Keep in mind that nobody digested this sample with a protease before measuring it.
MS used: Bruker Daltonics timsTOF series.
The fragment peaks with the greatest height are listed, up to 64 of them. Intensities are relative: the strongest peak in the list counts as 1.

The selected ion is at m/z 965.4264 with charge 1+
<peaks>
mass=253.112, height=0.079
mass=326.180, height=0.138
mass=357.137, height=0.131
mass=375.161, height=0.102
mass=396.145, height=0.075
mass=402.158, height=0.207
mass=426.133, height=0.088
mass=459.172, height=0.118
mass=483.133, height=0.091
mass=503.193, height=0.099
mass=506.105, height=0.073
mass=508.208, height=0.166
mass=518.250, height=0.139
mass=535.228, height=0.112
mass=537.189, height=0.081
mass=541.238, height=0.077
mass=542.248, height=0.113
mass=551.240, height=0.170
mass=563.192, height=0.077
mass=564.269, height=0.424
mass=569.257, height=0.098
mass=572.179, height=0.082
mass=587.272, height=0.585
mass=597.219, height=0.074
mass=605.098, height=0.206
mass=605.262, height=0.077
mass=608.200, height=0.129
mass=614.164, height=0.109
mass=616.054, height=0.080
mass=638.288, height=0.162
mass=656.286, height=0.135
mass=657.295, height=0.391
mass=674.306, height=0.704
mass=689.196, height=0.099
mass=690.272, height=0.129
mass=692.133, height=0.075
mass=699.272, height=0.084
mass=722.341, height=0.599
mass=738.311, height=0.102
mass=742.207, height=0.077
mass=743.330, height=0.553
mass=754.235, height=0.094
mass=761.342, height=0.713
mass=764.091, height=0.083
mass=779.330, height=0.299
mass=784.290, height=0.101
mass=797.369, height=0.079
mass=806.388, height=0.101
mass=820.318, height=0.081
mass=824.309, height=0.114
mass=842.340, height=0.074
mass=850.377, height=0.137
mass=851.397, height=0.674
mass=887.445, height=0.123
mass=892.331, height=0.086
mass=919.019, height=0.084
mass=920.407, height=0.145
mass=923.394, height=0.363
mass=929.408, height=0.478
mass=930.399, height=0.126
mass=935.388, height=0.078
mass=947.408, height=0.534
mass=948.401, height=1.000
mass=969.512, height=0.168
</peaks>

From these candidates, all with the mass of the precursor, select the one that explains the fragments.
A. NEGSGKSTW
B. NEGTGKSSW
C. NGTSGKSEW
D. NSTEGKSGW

NEGTGKSSW (B). The b and y ion matches total 3 for A, 8 for B, 2 for C and 2 for D.

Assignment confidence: 99%
What each peak is: 948.401 parent-NH3, 761.342 b8, 674.306 b7, 851.397 y8, 722.341 y7, 587.272 b6, 743.330 b8-H2O, 947.408 parent-H2O, 564.269 y5, 657.295 b7-NH3, 402.158 b4, 656.286 b7-H2O, 459.172 b5, 569.257 b6-H2O